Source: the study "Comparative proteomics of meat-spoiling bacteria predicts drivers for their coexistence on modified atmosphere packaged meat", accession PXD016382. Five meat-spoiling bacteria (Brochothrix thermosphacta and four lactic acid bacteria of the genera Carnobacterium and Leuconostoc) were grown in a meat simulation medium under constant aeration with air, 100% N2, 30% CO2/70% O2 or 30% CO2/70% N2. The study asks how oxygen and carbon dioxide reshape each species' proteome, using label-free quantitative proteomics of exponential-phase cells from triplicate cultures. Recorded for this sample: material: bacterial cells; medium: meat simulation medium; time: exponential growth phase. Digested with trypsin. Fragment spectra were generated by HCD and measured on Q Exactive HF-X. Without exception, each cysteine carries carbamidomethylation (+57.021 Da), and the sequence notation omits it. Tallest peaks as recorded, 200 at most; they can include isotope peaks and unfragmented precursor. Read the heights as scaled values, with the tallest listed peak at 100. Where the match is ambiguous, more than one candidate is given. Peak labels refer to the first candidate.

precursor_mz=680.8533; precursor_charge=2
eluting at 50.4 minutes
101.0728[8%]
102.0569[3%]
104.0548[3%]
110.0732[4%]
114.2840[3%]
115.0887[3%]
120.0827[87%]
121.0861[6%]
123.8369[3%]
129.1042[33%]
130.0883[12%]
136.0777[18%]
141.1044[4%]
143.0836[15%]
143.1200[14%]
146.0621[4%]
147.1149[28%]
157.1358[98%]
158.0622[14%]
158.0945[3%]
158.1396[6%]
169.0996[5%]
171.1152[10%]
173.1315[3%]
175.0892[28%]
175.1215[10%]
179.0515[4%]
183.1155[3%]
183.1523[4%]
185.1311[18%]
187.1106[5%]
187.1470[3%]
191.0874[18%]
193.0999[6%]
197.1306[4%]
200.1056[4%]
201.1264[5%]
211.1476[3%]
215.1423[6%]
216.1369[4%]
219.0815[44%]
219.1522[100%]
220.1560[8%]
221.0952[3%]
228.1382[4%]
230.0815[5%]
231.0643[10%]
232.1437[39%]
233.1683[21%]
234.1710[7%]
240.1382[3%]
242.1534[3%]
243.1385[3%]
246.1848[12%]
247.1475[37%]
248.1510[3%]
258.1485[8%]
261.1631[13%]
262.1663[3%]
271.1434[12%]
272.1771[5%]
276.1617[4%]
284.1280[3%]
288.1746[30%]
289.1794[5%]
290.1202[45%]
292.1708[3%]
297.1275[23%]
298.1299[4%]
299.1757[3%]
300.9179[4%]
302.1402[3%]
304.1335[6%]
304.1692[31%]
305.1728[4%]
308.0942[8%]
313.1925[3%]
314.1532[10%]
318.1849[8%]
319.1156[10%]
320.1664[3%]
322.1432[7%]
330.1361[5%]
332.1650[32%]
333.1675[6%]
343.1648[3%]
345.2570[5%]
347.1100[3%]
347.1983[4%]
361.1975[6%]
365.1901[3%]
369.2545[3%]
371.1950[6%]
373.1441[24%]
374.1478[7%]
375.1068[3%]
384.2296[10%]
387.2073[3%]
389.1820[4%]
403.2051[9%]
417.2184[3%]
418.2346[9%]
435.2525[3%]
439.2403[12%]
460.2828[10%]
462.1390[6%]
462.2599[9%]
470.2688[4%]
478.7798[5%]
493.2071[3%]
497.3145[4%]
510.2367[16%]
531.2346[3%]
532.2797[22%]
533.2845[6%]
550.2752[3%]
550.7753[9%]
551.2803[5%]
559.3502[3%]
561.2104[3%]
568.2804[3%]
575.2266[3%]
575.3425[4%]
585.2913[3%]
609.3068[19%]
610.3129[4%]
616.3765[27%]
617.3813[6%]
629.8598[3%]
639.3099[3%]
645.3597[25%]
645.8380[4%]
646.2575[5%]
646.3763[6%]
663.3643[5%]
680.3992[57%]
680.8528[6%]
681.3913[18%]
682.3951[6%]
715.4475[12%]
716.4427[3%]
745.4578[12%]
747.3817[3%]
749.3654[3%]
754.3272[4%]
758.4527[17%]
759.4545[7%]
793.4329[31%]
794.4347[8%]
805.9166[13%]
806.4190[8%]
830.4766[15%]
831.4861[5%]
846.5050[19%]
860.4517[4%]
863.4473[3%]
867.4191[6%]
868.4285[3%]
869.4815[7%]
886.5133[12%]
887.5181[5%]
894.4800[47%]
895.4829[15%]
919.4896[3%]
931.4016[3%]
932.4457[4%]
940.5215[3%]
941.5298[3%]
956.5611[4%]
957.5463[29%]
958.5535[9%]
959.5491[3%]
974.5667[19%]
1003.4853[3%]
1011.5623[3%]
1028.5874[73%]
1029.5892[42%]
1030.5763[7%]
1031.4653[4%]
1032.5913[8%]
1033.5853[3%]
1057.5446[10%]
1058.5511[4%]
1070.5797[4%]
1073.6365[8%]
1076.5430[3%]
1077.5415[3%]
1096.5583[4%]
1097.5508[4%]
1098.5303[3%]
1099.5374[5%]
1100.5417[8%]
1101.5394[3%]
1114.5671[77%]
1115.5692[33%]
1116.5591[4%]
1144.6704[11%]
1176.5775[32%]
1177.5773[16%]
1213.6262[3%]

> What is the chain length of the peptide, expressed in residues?
Residues: 12.

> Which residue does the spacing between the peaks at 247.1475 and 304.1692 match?
Measured gap 57.0217 versus residue mass 57.0215: a match to glycine (G).

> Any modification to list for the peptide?
No, nothing to report.

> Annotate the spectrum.
219.15 is a2, 120.08 is imm(F), 1114.57 is y10, 894.48 is y8, 232.14 is y2, 247.15 is b2, 1115.57 is y10 isotope, 332.17 is y6-NH3 2+, 304.17 is b3, 793.43 is y7, 609.31 is y5, 136.08 is imm(Y), 510.24 is y4, 895.48 is y8 isotope, 1057.54 is y9, 175.12 is y1, 794.43 is y7 isotope, 220.16 is a2 isotope, 322.14 is int GYT, 304.13 is int GYT-H2O, 680.85 is p 2+, 121.09 is imm(F) isotope, 663.36 is b6-H2O, 1097.55 is y10-NH3, 1096.56 is y10-H2O, 610.31 is y5 isotope, 305.17 is b3 isotope, 1058.55 is y9 isotope, 248.15 is b2 isotope, 1213.63 is y11, 158.09 is y1-NH3, 550.28 is b5-H2O, 320.17 is int VGY, 568.28 is b5, 493.21 is y4-NH3

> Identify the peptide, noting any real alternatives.
FVGYTIAVYDGR - near certain, 99%

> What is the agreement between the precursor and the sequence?
Theoretical m/z 680.8484; mass error +7.2 ppm.

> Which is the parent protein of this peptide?
Small ribosomal subunit protein uS19 (rpsS, A0A2R7ZUA7, Carnobacterium divergens), residues 44 to 55 (not unique: other genes encoding it, 1).